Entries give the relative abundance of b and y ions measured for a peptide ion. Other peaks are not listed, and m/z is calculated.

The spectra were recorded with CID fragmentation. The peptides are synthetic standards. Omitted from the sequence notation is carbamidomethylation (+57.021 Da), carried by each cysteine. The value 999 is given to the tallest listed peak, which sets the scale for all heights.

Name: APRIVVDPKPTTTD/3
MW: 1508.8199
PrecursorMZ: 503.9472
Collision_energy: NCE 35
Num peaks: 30
169.0972 1 b(2)
235.0925 80 y(2)
269.1790 3 b(5)(2+)
318.7132 28 b(6)(2+)
325.1983 3 b(3)
331.6714 2 y(6)(2+)
336.1401 5 y(3)
376.2267 210 b(7)(2+)
380.1978 145 y(7)(2+)
424.7531 11 b(8)(2+)
437.1878 5 y(4)
437.7113 40 y(8)(2+)
438.2823 35 b(4)
487.2455 32 y(9)(2+)
488.8005 46 b(9)(2+)
534.2406 26 y(5)
537.3269 50 b(10)(2+)
537.3508 50 b(5)
587.8508 34 b(11)(2+)
593.3217 1 y(11)(2+)
636.4191 50 b(6)
638.3746 416 b(12)(2+)
662.3356 6 y(6)
688.8984 999 b(13)(2+)
751.4461 123 b(7)
759.3883 91 y(7)
848.4988 1 b(8)
874.4153 22 y(8)
973.4836 1 y(9)
976.5938 1 b(9)

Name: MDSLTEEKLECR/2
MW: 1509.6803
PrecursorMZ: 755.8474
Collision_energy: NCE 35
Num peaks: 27
247.0747 18 b(2)
334.1067 43 b(3)
335.1496 197 y(2)
447.1908 20 b(4)
464.1922 123 y(3)
482.2318 12 y(7)(2+)
524.2550 13 b(9)(2+)
532.7557 93 y(8)(2+)
548.2385 15 b(5)
577.2762 248 y(4)
589.2977 57 y(9)(2+)
632.8137 999 y(10)(2+)
668.7916 1 b(11)(2+)
677.2811 23 b(6)
690.3272 85 y(11)(2+)
705.3712 208 y(5)
806.3237 34 b(7)
834.4138 243 y(6)
934.4186 34 b(8)
963.4564 186 y(7)
1047.5027 105 b(9)
1064.5040 231 y(8)
1176.5453 142 b(10)
1177.5881 96 y(9)
1264.6201 19 y(10)
1336.5759 21 b(11)
1379.6471 12 y(11)

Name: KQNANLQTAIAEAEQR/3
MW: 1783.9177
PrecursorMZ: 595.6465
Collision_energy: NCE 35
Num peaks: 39
175.1190 25 y(1)
186.1055 1 b(3)(2+)
252.1323 1 y(4)(2+)
257.1608 10 b(2)
278.6455 1 b(5)(2+)
303.1775 184 y(2)
335.1876 22 b(6)(2+)
352.1721 64 y(6)(2+)
371.2037 12 b(3)
408.7141 179 y(7)(2+)
432.2201 474 y(3)
442.2408 52 b(4)
444.2327 48 y(8)(2+)
449.7407 69 b(8)(2+)
485.2592 496 b(9)(2+)
494.7565 49 y(9)(2+)
503.2572 497 y(4)
541.8013 927 b(10)(2+)
556.2838 55 b(5)
577.3198 999 b(11)(2+)
615.3279 74 y(11)(2+)
632.2998 835 y(5)
641.8411 478 b(12)(2+)
669.3679 154 b(6)
677.3597 665 b(13)(2+)
703.3369 968 y(6)
741.8810 278 b(14)(2+)
797.4265 143 b(7)
805.9103 377 b(15)(2+)
816.4210 480 y(7)
828.9186 10 y(15)(2+)
887.4581 81 y(8)
898.4741 38 b(8)
969.5112 173 b(9)
988.5058 61 y(9)
1082.5953 48 b(10)
1116.5643 1 y(10)
1153.6324 17 b(11)
1282.6750 1 b(12)

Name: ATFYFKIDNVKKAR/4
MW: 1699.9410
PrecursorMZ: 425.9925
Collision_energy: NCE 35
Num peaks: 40
168.1202 1 y(4)(3+)
173.0921 999 b(2)
175.1190 79 y(1)
187.6292 23 y(3)(2+)
201.1430 70 y(5)(3+)
239.1573 4 y(6)(3+)
246.1561 29 y(2)
251.6766 56 y(4)(2+)
277.4996 12 y(7)(3+)
301.2108 26 y(5)(2+)
315.1943 153 y(8)(3+)
320.1605 45 b(3)
358.2323 399 y(6)(2+)
374.2510 116 y(3)
379.6972 27 b(6)(2+)
406.9154 551 y(10)(3+)
415.7458 178 y(7)(2+)
436.2393 13 b(7)(2+)
443.2397 13 b(11)(3+)
472.2878 313 y(8)(2+)
483.2238 39 b(4)
493.7527 42 b(8)(2+)
502.3460 60 y(4)
509.6170 89 b(13)(3+)
536.3353 122 y(9)(2+)
550.7742 18 b(9)(2+)
600.3084 25 b(10)(2+)
601.4144 24 y(5)
609.8695 502 y(10)(2+)
630.2922 23 b(5)
664.3559 3 b(11)(2+)
691.4012 198 y(11)(2+)
715.4573 3 y(6)
728.4034 10 b(12)(2+)
758.3872 7 b(6)
815.4592 11 y(13)(2+)
830.4843 4 y(7)
871.4713 2 b(7)
943.5684 2 y(8)
1100.5411 2 b(9)

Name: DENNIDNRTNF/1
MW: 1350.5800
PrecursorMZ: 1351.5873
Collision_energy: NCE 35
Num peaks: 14
473.1627 7 b(4)
537.2780 21 y(4)
586.2467 9 b(5)
651.3209 885 y(5)
701.2737 4 b(6)
766.3478 42 y(6)
815.3166 9 b(7)
879.4319 23 y(7)
971.4177 82 b(8)
993.4749 45 y(8)
1072.4653 49 b(9)
1107.5178 356 y(9)
1186.5083 98 b(10)
1236.5603 999 y(10)

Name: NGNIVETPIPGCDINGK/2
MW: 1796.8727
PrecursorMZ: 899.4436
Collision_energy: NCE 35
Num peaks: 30
286.1146 11 b(3)
318.1772 6 y(3)
399.1987 46 b(4)
431.2613 14 y(4)
498.2671 40 b(5)
546.2882 19 y(5)
627.3097 53 b(6)
650.8137 2 y(12)(2+)
700.3480 6 y(13)(2+)
706.3188 9 y(6)
728.3574 108 b(7)
756.8900 16 y(14)(2+)
763.3403 15 y(7)
813.9114 11 y(15)(2+)
825.4101 9 b(8)
842.4222 39 y(16)(2+)
860.3931 999 y(8)
938.4942 366 b(9)
973.4772 8 y(9)
1035.5470 3 b(10)
1070.5299 411 y(10)
1092.5684 4 b(11)
1171.5776 254 y(11)
1252.5990 15 b(12)
1300.6201 174 y(12)
1367.6260 13 b(13)
1399.6886 175 y(13)
1512.7727 12 y(14)
1594.7529 20 b(15)
1651.7744 8 b(16)